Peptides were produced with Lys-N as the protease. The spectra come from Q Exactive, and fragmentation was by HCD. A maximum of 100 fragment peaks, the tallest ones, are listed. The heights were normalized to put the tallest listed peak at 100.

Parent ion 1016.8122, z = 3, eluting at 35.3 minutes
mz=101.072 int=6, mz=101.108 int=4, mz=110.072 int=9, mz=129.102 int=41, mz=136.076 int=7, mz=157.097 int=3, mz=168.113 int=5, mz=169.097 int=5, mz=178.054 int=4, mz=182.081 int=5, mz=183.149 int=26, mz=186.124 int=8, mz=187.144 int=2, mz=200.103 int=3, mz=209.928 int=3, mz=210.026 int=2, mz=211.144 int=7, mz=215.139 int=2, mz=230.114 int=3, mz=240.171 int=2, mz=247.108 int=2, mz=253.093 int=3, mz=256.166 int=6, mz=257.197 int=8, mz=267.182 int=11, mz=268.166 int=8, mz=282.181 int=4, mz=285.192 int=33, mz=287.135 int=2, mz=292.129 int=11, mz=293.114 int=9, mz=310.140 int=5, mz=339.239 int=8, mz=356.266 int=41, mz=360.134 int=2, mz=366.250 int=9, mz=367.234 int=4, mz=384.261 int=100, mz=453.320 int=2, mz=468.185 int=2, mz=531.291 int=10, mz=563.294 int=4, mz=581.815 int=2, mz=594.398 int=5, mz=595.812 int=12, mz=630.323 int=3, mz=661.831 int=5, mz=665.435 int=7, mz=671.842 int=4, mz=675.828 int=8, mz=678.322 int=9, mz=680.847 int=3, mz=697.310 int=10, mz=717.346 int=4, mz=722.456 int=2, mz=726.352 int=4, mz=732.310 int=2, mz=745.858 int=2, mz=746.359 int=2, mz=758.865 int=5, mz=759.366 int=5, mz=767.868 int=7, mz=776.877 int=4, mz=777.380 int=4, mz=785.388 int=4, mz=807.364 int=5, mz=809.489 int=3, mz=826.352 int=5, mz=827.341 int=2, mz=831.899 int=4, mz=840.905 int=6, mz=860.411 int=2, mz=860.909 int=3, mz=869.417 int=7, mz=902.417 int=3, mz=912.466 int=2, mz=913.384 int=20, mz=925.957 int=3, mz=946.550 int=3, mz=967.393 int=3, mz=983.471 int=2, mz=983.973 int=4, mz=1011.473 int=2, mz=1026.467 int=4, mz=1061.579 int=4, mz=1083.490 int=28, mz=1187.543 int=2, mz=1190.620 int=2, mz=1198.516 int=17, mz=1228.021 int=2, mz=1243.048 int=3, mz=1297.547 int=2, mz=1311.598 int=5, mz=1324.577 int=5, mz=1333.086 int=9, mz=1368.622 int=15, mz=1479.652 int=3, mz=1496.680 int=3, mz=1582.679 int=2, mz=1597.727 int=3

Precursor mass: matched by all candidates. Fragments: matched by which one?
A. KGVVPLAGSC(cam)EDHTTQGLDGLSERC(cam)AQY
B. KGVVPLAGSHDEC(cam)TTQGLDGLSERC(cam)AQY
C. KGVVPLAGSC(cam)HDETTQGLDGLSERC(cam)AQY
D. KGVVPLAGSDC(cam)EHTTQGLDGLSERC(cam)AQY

B
Series b and y, matched ions: 28 for A, 33 for B, 28 for C and 28 for D.

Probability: 99%
Peak identities: 182.08 y1; 310.14 y2; 697.31 y5; 826.35 y6; 913.38 y7; 1026.47 y8; 1083.49 y9; 1198.52 y10; 1311.60 y11; 1368.62 y12; 1496.68 y13; 1597.73 y14; 1228.02 y22(2+); 1333.09 y24(2+); 186.12 b2; 285.19 b3; 384.26 b4; 594.40 b6; 665.44 b7; 722.46 b8; 809.49 b9; 946.55 b10; 1061.58 b11; 531.29 b11(2+); 1190.62 b12; 595.81 b12(2+); 675.83 b13(2+); 726.35 b14(2+); 776.88 b15(2+); 840.91 b16(2+); 869.42 b17(2+); 925.96 b18(2+); 983.47 b19(2+); 292.13 y2-H2O; 293.11 y2-NH3; 1479.65 y13-NH3; 1324.58 y24-NH3(2+); 168.11 b2-H2O; 169.10 b2-NH3; 267.18 b3-H2O; 268.17 b3-NH3; 366.25 b4-H2O; 367.23 b4-NH3; 717.35 b14-H2O(2+); 767.87 b15-H2O(2+); 831.90 b16-H2O(2+); 860.41 b17-H2O(2+); 860.91 b17-NH3(2+); 101.11 a1; 257.20 a3; 356.27 a4; 129.10 internal-GV-CO; 157.10 internal-GV; 183.15 internal-PL-CO; 200.10 internal-AQ; 211.14 internal-PL; 230.11 internal-TQ; 253.09 internal-HD; 256.17 internal-GVV; 282.18 internal-PLA; 287.14 internal-TQG; 360.13 internal-C(cam)AQ; 563.29 internal-PLAGSH; 101.07 immonium Q; 110.07 immonium H; 136.08 immonium Y; 777.38 b15(2+) isotope; 983.97 b19(2+) isotope